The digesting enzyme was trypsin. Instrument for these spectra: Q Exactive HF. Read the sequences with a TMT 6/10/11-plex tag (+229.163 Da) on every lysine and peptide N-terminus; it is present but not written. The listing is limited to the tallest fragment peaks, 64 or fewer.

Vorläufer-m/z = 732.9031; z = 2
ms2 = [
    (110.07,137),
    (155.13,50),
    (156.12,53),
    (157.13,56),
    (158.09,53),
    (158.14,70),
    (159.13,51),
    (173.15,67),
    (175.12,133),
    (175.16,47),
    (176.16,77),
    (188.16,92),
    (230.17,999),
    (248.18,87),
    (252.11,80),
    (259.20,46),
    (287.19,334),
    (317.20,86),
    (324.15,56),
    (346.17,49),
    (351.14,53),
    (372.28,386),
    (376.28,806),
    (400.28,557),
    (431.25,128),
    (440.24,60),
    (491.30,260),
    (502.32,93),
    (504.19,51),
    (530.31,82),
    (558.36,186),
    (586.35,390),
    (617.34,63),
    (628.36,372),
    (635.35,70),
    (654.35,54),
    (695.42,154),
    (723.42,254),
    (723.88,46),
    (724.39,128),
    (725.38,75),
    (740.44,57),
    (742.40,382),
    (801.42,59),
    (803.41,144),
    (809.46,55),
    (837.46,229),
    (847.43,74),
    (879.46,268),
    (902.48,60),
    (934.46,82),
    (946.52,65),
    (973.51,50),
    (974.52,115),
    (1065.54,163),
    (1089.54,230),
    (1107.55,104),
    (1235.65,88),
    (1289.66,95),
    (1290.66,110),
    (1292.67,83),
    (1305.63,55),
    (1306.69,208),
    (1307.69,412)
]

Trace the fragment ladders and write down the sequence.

The neutral mass of the precursor (m/z 732.9031, 2+) is 1463.792 Da.

Reading from the C-terminal end, the y series starts at water plus a proton (19.018):
y1 376.28: +357.26 = K(+229.16)
y2 491.30: +115.02 = D
y3 628.36: +137.06 = H
y4 742.40: +114.04 = N
y5 879.46: +137.06 = H
y6 1065.54: +186.08 = W
Intact peptide (MH+) less the final y ion: 399.26 = a gap that may be A + V, or G + L/I, after taking off the terminal +229.16 (this step gives no order)

Series: b; read from: N-terminus; start: a proton (1.007):
b1 287.19: +286.18 = G with the terminal +229.16
b2 400.28: +113.09 = L/I
b3 586.35: +186.07 = W
b4 723.42: +137.07 = H
b5 837.46: +114.04 = N
b6 974.52: +137.06 = H
b7 1089.54: +115.02 = D
Remaining mass between the last b ion and MH+ - H2O: 357.25 = K(+229.16)

The spectrum is assigned to GIWHNHDK, calculated mass 1463.804 Da. Note that the steps do not separate L from I.

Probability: 99%
Fragment ions:
110.07,imm. H
230.17,whole tag
252.11,int HN
259.20,a1
287.19,b1
324.15,int WH
372.28,a2
376.28,y1
400.28,b2
440.24,y5^2+
491.30,y2
504.19,int HNHD
558.36,a3
586.35,b3
628.36,y3
695.42,a4
723.42,b4
724.39,precursor-NH3^2+
725.38,y4-NH3
742.40,y4
809.46,a5
837.46,b5
879.46,y5
946.52,a6
974.52,b6
1065.54,y6
1089.54,b7